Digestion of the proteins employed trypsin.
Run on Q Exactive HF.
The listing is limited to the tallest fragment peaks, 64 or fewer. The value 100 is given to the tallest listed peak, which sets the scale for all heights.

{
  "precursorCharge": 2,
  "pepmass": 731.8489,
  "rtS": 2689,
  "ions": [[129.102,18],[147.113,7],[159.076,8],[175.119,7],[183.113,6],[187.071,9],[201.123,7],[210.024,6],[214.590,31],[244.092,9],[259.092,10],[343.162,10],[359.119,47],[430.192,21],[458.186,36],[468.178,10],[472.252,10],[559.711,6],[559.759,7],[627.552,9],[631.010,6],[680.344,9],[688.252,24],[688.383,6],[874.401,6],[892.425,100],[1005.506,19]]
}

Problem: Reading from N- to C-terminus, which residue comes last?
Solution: K = lysine.

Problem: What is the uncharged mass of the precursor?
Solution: The calculation (m/z − 1.00728) × 2 returns 1461.683 Da.

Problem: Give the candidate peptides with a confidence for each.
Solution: DAGDVIPDAHGGPNK
Probability: 99%
Also possible: none in contention

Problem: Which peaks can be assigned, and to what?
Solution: y1-H2O+ = 129.10, y1+ = 147.11, a2+ = 159.08, b2+ = 187.07, b3+ = 244.09, internal AGDV = 343.16, b4+ = 359.12, a5+ = 430.19, b5+ = 458.19, y5+ = 472.25, y7+ = 680.34, y9+ = 892.43, y10+ = 1005.51

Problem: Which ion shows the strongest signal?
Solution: What appears at m/z 892.425 is y9+, namely the last 9 residues (PDAHGGPNK), charge 1+.

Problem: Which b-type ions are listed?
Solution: b2, b3, b4 and b5.

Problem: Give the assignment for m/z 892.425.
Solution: The ion y9+ gives the peak at m/z 892.425; it corresponds to the last 9 residues (PDAHGGPNK), charge 1+.